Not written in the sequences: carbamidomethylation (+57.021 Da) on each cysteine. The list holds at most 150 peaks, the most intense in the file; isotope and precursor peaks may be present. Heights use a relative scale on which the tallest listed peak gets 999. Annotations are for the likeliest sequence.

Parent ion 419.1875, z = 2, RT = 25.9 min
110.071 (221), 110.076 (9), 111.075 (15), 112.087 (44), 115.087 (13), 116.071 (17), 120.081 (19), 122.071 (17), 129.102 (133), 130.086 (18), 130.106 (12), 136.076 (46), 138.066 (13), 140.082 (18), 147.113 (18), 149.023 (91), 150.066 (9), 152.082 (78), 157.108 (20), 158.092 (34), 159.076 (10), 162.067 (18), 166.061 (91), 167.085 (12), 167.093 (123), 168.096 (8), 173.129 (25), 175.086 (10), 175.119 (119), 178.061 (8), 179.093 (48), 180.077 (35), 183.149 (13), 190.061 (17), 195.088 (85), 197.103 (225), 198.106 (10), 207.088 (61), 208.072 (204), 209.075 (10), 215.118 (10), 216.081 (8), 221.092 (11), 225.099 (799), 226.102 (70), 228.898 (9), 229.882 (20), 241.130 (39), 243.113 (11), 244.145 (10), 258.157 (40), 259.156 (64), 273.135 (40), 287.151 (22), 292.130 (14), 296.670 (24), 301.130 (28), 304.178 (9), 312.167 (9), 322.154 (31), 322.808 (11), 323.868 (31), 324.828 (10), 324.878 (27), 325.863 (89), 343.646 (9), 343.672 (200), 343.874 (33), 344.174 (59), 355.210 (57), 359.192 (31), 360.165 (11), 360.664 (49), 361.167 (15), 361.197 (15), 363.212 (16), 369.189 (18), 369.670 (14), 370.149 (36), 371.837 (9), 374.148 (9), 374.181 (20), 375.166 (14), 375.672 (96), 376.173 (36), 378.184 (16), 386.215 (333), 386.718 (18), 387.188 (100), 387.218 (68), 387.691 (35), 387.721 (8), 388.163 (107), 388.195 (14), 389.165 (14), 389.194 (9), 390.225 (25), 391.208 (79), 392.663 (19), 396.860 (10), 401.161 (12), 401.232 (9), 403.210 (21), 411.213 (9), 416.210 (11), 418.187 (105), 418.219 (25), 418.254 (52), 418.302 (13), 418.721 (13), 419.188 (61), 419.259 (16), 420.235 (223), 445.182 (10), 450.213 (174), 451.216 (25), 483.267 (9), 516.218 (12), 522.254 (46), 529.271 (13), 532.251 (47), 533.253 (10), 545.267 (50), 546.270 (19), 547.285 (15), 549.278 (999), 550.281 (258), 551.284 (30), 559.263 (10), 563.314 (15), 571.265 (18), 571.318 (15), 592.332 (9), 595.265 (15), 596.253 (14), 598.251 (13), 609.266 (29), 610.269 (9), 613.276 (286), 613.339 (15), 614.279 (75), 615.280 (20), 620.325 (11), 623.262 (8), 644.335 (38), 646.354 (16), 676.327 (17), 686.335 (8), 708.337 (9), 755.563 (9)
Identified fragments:
175.119 → y1
322.154 → y2
450.213 → y4
613.276 → y5
375.672 → y6(2+)
225.099 → b2
388.163 → b3
445.182 → b4
516.218 → b5
157.108 → y1-18
158.092 → y1-17
258.157 → y2-64
386.215 → y4-64
549.278 → y5-64
596.253 → y5-17
686.335 → y6-64
343.672 → y6-64(2+)
207.088 → b2-18
370.149 → b3-18
197.103 → a2
360.165 → a3
387.188 → precursor-64(2+)
419.188 → precursor(2+)
292.130 → internal-YGA
110.071 → imm(H)
112.087 → imm(R-17)
136.076 → imm(Y)
111.075 → imm(H) iso1
198.106 → a2 iso1
226.102 → b2 iso1
344.174 → y6-64(2+) iso1
376.173 → y6(2+) iso1
387.218 → y4-64 iso1
387.691 → precursor-64(2+) iso1
388.195 → precursor-64(2+) iso2
389.165 → b3 iso1
451.216 → y4 iso1
550.281 → y5-64 iso1
551.284 → y5-64 iso2
614.279 → y5 iso1
615.280 → y5 iso2
Best match: SHYGAM(+15.99)R
Confidence: confident
PTMs: oxidation on M6; Calculated monoisotopic mass: 836.3599 Da; Mass error: +0.6 ppm; Explained intensity: 61%; Bond coverage: 6 of 6; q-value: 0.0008; Protein match: DUF3343 domain-containing protein (GQ588_13085, A0A857DLN3); Taxon: Dehalobacter restrictus; Residues whose order the peaks leave open: none

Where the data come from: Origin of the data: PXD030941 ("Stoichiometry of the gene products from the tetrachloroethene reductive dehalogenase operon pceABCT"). Sample source (organism): Dehalobacter restrictus. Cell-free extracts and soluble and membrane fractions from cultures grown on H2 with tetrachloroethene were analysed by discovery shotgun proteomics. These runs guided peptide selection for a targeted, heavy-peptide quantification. The peptides result from digestion with trypsin. Fragmentation by HCD; spectra measured on Orbitrap Exploris 480.